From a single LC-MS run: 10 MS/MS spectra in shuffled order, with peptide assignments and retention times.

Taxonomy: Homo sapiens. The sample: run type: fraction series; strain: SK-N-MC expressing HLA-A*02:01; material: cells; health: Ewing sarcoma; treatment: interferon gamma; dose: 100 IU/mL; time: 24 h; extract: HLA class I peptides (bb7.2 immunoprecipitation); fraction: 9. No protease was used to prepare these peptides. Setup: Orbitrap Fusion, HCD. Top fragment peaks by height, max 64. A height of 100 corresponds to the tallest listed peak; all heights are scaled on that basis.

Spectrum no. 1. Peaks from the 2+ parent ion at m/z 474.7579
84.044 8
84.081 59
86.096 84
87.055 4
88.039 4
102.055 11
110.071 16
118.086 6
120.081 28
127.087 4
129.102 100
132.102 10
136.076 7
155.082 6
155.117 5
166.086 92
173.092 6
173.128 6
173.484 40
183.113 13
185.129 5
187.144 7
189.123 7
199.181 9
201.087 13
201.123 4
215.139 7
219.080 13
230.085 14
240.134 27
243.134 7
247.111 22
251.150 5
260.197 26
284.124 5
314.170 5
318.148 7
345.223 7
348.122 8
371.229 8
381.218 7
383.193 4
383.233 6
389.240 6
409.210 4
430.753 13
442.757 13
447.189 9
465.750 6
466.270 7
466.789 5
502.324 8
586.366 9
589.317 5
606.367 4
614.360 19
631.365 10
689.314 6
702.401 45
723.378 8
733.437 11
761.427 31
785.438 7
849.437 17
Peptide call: VM[Oxidation]AEIEKL - firm, 99%
Fragment assignments: 84.044: immonium E-H2O; 84.081: immonium K-NH3; 86.096: immonium L/I; 102.055: immonium E; 132.102: y_1; 183.113: b_2-CH4SO; 247.111: b_2; 260.197: y_2; 314.170: AEI internal; 318.148: b_3; 348.122: M[Oxidation]AE internal; 371.229: y_3-H2O; 383.193: b_4-CH4SO; 389.240: y_3; 409.210: b_7^2+; 442.757: prec-CH4SO^2+; 447.189: b_4; 465.750: prec-H2O^2+; 502.324: y_4; 631.365: y_5; 689.314: b_6; 702.401: y_6; 785.438: y_7-CH4SO; 849.437: y_7
tR = 44.6 min

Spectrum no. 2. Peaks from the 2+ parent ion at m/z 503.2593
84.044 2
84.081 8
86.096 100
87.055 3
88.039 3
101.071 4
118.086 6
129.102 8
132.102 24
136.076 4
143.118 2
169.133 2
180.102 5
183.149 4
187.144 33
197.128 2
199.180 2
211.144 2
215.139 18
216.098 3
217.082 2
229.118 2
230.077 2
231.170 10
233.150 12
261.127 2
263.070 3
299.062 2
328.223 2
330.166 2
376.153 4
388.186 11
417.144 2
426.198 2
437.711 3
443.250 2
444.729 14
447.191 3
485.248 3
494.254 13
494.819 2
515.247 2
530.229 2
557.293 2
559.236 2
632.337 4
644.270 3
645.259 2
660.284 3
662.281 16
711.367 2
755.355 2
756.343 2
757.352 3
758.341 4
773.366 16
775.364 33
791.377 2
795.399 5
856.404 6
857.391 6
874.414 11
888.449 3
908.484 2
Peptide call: TLLDNTDTI - firm, 99%
Fragment assignments: 86.096: immonium L/I; 87.055: immonium N; 88.039: immonium D; 132.102: y_1; 187.144: a_2; 197.128: b_2-H2O; 215.139: b_2; 216.098: NT internal; 217.082: TD internal; 229.118: LD internal; 230.077: DN internal; 233.150: y_2; 328.223: b_3; 330.166: y_3-H2O; 443.250: b_4; 494.254: prec-H2O^2+; 557.293: b_5; 660.284: y_6-H2O; 755.355: b_7-H2O; 756.343: b_7-NH3; 773.366: b_7; 791.377: y_7; 856.404: b_8-H2O; 857.391: b_8-NH3; 874.414: b_8
tR = 74.1 min

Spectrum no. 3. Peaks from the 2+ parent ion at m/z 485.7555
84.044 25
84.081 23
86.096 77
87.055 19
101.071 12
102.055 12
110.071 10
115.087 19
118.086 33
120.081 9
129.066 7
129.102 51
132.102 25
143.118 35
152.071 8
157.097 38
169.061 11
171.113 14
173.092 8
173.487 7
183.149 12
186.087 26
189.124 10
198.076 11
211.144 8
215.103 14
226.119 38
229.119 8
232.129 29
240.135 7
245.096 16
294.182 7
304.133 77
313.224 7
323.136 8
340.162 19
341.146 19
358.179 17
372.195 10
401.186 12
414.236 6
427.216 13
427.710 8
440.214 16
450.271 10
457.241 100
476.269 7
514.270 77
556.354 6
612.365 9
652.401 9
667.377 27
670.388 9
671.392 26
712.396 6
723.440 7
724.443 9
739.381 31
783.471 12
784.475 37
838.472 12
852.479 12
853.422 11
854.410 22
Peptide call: GVM[Oxidation]PLPQNV - firm, 99%
Fragment assignments: 84.044: immonium Q-NH3; 86.096: immonium L/I; 87.055: immonium N; 101.071: immonium Q; 118.086: y_1; 129.102: a_2; 157.097: b_2; 183.149: PL-CO internal; 211.144: PL internal; 215.103: y_2-NH3; 226.119: PQ internal; 232.129: y_2; 240.135: b_3-CH4SO; 245.096: M[Oxidation]P internal; 304.133: b_3; 340.162: PQN internal; 358.179: M[Oxidation]PL internal; 401.186: b_4; 440.214: y_4-NH3; 450.271: b_5-CH4SO; 457.241: y_4; 514.270: b_5; 667.377: y_6; 739.381: b_7; 853.422: b_8
tR = 55.5 min

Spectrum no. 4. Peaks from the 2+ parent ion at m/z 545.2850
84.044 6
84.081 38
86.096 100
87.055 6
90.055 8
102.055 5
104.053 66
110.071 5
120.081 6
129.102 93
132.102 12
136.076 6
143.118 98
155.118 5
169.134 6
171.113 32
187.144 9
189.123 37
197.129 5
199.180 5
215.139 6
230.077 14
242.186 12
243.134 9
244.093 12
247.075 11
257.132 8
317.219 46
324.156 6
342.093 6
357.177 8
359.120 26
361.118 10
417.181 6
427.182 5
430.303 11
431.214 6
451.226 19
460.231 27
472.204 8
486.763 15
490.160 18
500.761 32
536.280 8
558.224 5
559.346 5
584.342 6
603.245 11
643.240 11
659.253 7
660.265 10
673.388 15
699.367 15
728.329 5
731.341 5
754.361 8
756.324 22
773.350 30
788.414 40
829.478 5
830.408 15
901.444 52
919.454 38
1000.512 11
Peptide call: GLMDNEIKVA - firm, 99%
Fragment assignments: 84.044: immonium E-H2O; 84.081: immonium K-NH3; 86.096: immonium L/I; 87.055: immonium N; 90.055: y_1; 102.055: immonium E; 104.053: immonium M; 143.118: a_2; 171.113: b_2; 189.123: y_2; 215.139: EI-CO internal; 230.077: DN internal; 242.186: IK internal; 243.134: EI internal; 244.093: NE internal; 247.075: MD internal; 317.219: y_3; 357.177: NEI internal; 359.120: DNE internal; 361.118: MDN internal; 417.181: b_4; 430.303: y_4; 451.226: b_8^2+; 460.231: y_8^2+; 472.204: DNEI internal; 490.160: MDNE internal; 500.761: b_9^2+; 536.280: prec-H2O^2+; 559.346: y_5; 643.240: b_6-NH3; 660.265: b_6; 673.388: y_6; 756.324: b_7-NH3; 773.350: b_7; 788.414: y_7; 901.444: b_8; 919.454: y_8; 1000.512: b_9
tR = 60.8 min

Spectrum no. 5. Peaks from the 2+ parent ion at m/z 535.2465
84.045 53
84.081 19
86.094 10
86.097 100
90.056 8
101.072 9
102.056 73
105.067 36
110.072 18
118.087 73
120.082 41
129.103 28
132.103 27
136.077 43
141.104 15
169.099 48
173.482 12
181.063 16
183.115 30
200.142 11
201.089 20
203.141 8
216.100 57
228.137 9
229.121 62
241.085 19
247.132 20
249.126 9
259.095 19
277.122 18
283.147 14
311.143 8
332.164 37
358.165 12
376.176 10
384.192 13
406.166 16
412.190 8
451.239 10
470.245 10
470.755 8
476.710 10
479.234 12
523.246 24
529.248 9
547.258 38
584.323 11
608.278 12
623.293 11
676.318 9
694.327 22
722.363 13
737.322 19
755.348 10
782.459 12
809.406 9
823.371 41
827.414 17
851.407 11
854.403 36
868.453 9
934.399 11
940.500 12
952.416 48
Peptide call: SQPAYFEEV - firm, 99%
Fragment assignments: 84.045: immonium E-H2O; 101.072: immonium Q; 102.056: immonium E; 118.087: y_1; 120.082: immonium F; 136.077: immonium Y; 216.100: b_2; 229.121: y_2-H2O; 247.132: y_2; 332.164: PAY internal; 358.165: y_3-H2O; 376.176: y_3; 384.192: b_4; 406.166: FEE internal; 479.234: PAYF internal; 523.246: y_4; 529.248: b_5-H2O; 547.258: b_5; 608.278: PAYFE internal; 676.318: b_6-H2O; 694.327: b_6; 737.322: PAYFEE internal; 823.371: b_7; 854.403: y_7; 934.399: b_8-H2O; 952.416: b_8
tR = 69.7 min

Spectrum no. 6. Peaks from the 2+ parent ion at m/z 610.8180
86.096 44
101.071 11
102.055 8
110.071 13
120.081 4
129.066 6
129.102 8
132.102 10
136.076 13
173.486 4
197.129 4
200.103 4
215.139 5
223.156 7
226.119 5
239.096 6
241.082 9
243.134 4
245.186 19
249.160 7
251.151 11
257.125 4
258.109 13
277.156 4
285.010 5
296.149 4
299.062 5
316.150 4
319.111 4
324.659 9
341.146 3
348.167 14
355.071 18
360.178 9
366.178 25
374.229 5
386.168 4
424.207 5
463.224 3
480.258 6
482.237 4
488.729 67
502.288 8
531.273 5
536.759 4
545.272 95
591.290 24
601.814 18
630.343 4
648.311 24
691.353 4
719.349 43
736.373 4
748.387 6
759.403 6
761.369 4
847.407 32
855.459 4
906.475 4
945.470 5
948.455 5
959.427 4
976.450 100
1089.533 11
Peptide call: HLDPQGAQELL - firm, 99%
Fragment assignments: 86.096: immonium L/I; 101.071: immonium Q; 102.055: immonium E; 110.071: immonium H; 129.066: GA internal; 132.102: y_1; 200.103: AQ internal; 215.139: EL-CO internal; 223.156: a_2; 226.119: PQ internal; 243.134: EL internal; 245.186: y_2; 251.151: b_2; 257.125: QGA internal; 258.109: QE internal; 296.149: b_5^2+; 324.659: b_6^2+; 341.146: DPQ internal; 348.167: b_3-H2O; 360.178: b_7^2+; 366.178: b_3; 374.229: y_3; 386.168: GAQE internal; 424.207: b_8^2+; 482.237: PQGAQ internal; 488.729: b_9^2+; 502.288: y_4; 536.759: b_10-NH3^2+; 545.272: b_10^2+; 591.290: b_5; 601.814: prec-H2O^2+; 630.343: y_6; 648.311: b_6; 691.353: a_7; 719.349: b_7; 847.407: b_8; 855.459: y_8; 948.455: a_9; 959.427: b_9-NH3; 976.450: b_9; 1089.533: b_10
Probable co-eluting peptide: YLADPAKFPEA, 2+, precursor 611.31. Ions: 277.156: b_2; 316.150: y_3; 759.403: b_7; 906.475: b_8; 945.470: y_9
tR = 61.2 min

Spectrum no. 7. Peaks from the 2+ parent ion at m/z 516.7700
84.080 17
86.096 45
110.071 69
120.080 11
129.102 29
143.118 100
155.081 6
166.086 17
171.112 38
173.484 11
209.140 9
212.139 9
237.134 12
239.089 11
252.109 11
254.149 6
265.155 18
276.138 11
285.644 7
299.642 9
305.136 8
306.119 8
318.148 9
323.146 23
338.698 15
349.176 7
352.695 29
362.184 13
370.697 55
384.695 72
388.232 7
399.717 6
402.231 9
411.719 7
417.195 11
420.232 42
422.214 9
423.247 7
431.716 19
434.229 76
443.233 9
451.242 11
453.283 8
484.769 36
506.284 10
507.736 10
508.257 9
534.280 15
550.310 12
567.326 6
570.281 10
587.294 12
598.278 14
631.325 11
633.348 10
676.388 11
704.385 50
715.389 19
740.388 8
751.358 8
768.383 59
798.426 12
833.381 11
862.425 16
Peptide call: GLM[Oxidation]KANHVF - firm, 99%
Fragment assignments: 84.080: immonium K-NH3; 86.096: immonium L/I; 110.071: immonium H; 120.080: immonium F; 143.118: a_2; 166.086: y_1; 171.112: b_2; 209.140: HV-CO internal; 237.134: HV internal; 252.109: NH internal; 254.149: b_3-CH4SO; 265.155: y_2; 276.138: M[Oxidation]K internal; 318.148: b_3; 323.146: ANH internal; 384.695: b_7^2+; 399.717: y_7-CH4SO^2+; 422.214: ANHV internal; 431.716: y_7^2+; 434.229: b_8^2+; 451.242: KANH internal; 453.283: b_5-CH4SO; 484.769: prec-CH4SO^2+; 508.257: prec-NH3^2+; 567.326: b_6-CH4SO; 587.294: y_5; 631.325: b_6; 704.385: b_7-CH4SO; 715.389: y_6; 740.388: a_7; 751.358: b_7-NH3; 768.383: b_7; 798.426: y_7-CH4SO; 862.425: y_7
tR = 32.2 min

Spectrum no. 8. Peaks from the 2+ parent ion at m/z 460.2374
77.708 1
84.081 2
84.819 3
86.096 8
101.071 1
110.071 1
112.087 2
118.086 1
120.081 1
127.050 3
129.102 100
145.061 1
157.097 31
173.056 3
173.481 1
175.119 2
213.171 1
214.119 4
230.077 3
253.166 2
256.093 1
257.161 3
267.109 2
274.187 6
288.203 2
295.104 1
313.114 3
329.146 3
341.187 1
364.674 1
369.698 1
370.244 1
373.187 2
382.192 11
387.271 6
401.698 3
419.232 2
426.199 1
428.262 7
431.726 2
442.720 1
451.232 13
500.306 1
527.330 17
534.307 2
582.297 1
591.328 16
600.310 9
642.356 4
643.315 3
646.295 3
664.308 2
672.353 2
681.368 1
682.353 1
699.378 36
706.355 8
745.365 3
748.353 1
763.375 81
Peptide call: GVGDGM[Oxidation]IRV - firm, 99%
Fragment assignments: 86.096: immonium L/I; 112.087: immonium R-NH3; 118.086: y_1; 129.102: a_2; 145.061: GD-CO internal; 157.097: b_2; 173.056: GD internal; 214.119: b_3; 230.077: GDG internal; 257.161: y_2-NH3; 274.187: y_2; 329.146: b_4; 370.244: y_3-NH3; 373.187: y_7-H2O^2+; 382.192: y_7^2+; 387.271: y_3; 401.698: b_8^2+; 431.726: y_8^2+; 451.232: prec-H2O^2+; 527.330: y_5-CH4SO; 534.307: y_4; 591.328: y_5; 642.356: y_6-CH4SO; 699.378: y_7-CH4SO; 706.355: y_6; 745.365: y_7-H2O; 763.375: y_7
tR = 42.3 min

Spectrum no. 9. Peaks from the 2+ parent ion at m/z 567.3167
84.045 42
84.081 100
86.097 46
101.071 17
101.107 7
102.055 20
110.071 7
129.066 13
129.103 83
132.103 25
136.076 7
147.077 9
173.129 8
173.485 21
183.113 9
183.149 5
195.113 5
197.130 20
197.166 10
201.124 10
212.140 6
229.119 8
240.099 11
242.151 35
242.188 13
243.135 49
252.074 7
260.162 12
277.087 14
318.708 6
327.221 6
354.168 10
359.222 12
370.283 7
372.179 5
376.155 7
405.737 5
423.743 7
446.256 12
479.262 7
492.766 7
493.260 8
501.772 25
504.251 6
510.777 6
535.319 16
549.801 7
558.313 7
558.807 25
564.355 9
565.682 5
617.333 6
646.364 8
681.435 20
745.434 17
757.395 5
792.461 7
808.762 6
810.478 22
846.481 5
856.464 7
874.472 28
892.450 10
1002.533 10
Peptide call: KLKM[Oxidation]EVEQL - firm, 99%
Fragment assignments: 84.045: immonium E-H2O; 84.081: immonium K-NH3; 86.097: immonium L/I; 101.071: immonium Q; 101.107: a_1; 102.055: immonium E; 132.103: y_1; 242.151: y_2-H2O; 242.188: b_2; 243.135: y_2-NH3; 260.162: y_2; 370.283: b_3; 372.179: y_3-NH3; 376.155: M[Oxidation]EV internal; 492.766: b_8-H2O^2+; 493.260: b_8-NH3^2+; 501.772: b_8^2+; 504.251: KM[Oxidation]EV internal; 535.319: prec-CH4SO^2+; 558.313: prec-H2O^2+; 558.807: prec-NH3^2+; 646.364: b_5; 681.435: b_6-CH4SO; 745.434: b_6; 810.478: b_7-CH4SO; 846.481: a_7; 856.464: b_7-H2O; 874.472: b_7; 892.450: y_7; 1002.533: b_8
tR = 34.3 min

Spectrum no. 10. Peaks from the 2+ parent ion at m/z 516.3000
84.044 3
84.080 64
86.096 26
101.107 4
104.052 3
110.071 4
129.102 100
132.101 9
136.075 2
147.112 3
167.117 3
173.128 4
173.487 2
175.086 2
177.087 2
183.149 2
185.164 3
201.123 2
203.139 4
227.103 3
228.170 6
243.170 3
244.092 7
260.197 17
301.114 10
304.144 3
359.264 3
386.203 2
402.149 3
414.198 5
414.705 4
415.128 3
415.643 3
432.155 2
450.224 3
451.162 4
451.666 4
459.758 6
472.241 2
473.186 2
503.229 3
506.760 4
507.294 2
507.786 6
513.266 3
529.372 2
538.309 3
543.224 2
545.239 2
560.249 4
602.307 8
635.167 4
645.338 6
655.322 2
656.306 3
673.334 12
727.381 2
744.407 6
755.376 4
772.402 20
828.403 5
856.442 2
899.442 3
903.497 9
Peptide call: KMNEGIVKL - firm, 99%
Fragment assignments: 84.044: immonium E-H2O; 84.080: immonium K-NH3; 86.096: immonium L/I; 101.107: a_1; 104.052: immonium M; 132.101: y_1; 243.170: y_2-NH3; 260.197: y_2; 301.114: NEG internal; 359.264: y_3; 414.198: NEGI internal; 432.155: MNEG internal; 503.229: b_4; 507.294: prec-H2O^2+; 507.786: prec-NH3^2+; 529.372: y_5; 543.224: b_5-NH3; 560.249: b_5; 645.338: a_6; 655.322: b_6-H2O; 656.306: b_6-NH3; 673.334: b_6; 744.407: a_7; 755.376: b_7-NH3; 772.402: b_7; 903.497: y_8
tR = 43.2 min